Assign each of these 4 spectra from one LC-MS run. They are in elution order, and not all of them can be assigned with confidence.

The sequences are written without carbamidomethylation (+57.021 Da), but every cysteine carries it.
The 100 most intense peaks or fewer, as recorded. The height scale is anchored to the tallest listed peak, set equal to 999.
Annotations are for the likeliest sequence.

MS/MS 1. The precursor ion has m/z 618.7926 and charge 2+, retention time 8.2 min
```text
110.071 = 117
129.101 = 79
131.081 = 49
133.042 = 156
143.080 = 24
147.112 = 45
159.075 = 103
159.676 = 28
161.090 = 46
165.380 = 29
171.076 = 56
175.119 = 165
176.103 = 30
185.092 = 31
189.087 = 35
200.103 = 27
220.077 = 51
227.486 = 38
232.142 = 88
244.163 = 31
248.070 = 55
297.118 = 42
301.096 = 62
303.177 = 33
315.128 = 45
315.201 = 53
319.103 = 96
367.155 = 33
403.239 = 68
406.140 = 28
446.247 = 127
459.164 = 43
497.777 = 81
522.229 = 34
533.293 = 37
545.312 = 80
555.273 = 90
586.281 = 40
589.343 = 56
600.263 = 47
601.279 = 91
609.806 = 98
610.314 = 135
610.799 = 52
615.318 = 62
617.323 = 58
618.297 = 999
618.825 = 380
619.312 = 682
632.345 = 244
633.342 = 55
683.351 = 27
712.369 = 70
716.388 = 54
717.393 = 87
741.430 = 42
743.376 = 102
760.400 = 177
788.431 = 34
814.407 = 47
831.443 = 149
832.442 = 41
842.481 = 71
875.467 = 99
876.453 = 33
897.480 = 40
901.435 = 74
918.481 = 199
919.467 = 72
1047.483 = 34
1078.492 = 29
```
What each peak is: y6 = 632.35, y9 = 918.48, y7 = 760.40, y1 = 175.12, imm(C(cam)) = 133.04, y8 = 831.44, y4 = 446.25, b2 = 159.08, y7-NH3 = 743.38, b3 = 319.10, y2 = 232.14, y5 = 545.31, y9-NH3 = 901.44, b3-H2O = 301.10, y6-NH3 = 615.32, int(CS) = 248.07, a2 = 131.08, y8-NH3 = 814.41, b5-H2O = 459.16, y8 M+1 = 832.44, y10 = 1078.49, b4 = 406.14, int(AQ) = 200.10
Best match: SACSAQSVGR[Deamidated]GR [probable]
Precursor mass error: +2.4 ppm; Bonds covered: 9 of 11; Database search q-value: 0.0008; Residues whose order the peaks leave open: S1-A2, G9-R10

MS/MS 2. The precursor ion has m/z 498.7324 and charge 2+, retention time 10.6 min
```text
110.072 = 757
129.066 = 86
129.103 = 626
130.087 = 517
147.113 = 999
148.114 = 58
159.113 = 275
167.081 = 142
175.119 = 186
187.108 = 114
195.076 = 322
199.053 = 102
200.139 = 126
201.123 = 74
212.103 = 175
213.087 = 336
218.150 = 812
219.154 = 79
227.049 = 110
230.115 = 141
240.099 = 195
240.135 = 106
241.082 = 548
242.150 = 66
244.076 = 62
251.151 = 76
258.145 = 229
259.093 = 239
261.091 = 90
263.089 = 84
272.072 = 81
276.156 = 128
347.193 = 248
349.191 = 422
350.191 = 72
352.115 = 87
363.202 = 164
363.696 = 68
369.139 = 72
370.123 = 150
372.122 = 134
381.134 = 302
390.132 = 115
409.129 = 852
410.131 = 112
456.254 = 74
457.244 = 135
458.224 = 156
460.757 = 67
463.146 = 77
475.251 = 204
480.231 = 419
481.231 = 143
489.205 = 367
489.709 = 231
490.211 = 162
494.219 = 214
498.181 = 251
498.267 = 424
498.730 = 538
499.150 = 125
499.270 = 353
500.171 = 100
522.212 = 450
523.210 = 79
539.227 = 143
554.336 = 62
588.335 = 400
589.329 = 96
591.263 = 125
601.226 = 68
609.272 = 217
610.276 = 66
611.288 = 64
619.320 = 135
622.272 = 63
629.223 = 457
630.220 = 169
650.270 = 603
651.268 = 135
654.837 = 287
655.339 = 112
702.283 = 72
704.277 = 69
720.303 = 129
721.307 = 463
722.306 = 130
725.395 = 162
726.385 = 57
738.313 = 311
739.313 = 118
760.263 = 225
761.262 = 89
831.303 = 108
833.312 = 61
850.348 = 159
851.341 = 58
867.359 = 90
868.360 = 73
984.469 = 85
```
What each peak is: y1 = 147.11, b3 = 409.13, imm(H) = 110.07, y1-H2O = 129.10, b5 = 650.27, prec(2+) = 498.73, y1-NH3 = 130.09, b6 = 721.31, b4 = 522.21, y5 = 588.34, a3 = 381.13, y3 = 347.19, y2-H2O = 258.15, a4 = 494.22, y4 = 475.25, y6(2+) = 363.20, y6 = 725.40, b7 = 850.35, y4-NH3 = 458.22, b5 M+1 = 651.27, y4-H2O = 457.24, b6 M+1 = 722.31, y2 = 276.16, b3 M+1 = 410.13, b2 = 272.07, b6-NH3 = 704.28, a5 = 622.27, a2 = 244.08
Best match: CQ[Ammonia-loss]HLQAEK [probable]
Precursor mass error: +0.8 ppm; Bonds covered: 6 of 7; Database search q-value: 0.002; Residues whose order the peaks leave open: C1-Q2

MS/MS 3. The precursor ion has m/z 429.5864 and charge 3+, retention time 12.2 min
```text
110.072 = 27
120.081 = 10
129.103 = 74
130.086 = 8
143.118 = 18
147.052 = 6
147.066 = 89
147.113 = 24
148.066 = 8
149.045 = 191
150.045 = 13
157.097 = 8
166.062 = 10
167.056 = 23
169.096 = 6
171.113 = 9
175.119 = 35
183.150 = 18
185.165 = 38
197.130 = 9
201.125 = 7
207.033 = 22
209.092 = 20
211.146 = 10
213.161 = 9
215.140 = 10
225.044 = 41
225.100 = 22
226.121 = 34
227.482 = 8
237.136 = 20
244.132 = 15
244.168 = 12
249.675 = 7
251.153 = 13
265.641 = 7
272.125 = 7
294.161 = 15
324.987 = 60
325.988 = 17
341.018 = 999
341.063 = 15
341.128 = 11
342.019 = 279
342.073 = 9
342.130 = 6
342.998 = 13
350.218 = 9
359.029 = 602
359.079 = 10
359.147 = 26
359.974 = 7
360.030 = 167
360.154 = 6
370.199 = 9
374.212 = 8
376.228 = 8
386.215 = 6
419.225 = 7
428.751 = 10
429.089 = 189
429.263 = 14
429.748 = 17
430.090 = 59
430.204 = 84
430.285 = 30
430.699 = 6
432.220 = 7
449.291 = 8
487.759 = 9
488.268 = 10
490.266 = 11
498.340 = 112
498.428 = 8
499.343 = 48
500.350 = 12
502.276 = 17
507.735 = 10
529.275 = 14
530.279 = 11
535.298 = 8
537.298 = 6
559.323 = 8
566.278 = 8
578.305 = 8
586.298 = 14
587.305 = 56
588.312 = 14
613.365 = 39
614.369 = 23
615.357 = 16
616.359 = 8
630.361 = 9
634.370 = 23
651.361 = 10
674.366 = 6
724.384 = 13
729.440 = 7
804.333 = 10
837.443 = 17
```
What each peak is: y1-H2O = 129.10, y6 = 587.31, a2 = 185.17, imm(H) = 110.07, y1 = 147.11, y8 = 837.44, y6(2+) = 294.16, y2-NH3 = 244.13, y6 M+1 = 588.31, y7 = 724.38, y5 = 490.27, b2 = 213.16, b6(2+) = 350.22, y9(2+) = 487.76, y1-NH3 = 130.09, b4 = 449.29, y4 = 419.23, y10(2+) = 537.30
Best match: IVVHLHPAASNK at M+1 [likely]

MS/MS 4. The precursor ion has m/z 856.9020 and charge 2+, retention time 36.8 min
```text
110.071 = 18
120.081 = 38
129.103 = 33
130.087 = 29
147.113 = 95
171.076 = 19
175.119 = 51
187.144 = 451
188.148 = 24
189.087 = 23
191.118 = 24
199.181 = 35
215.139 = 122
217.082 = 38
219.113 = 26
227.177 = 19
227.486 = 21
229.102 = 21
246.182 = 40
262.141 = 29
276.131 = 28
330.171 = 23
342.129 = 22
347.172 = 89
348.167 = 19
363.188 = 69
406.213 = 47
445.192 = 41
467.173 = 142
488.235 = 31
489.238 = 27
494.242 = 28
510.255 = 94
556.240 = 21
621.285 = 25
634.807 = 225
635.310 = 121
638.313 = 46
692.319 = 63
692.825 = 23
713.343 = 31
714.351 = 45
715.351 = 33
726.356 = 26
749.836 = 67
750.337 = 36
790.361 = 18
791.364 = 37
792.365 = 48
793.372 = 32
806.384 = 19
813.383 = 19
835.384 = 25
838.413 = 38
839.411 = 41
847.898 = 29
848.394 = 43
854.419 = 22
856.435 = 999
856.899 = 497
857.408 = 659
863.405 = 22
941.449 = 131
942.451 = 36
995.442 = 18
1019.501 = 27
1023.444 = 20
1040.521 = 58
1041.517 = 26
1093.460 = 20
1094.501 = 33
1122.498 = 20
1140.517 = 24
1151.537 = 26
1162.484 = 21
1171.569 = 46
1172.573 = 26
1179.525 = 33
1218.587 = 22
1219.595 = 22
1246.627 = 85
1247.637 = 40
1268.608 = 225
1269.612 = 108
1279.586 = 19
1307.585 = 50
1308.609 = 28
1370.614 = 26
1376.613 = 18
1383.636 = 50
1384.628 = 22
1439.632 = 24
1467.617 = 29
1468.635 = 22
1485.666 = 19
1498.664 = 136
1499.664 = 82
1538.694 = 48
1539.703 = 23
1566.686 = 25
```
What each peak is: nothing assigned
Best match: unassigned

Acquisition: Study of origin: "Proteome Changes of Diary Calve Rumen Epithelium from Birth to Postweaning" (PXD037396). The biological source of the sample is Bos taurus. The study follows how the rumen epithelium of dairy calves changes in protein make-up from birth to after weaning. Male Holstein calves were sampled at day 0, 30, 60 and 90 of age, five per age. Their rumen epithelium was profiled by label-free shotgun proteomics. Experimental condition: strain: Holstein; material: rumen epithelium. Proteins were proteolysed with trypsin. MS/MS on Q Exactive HF, fragmentation by HCD.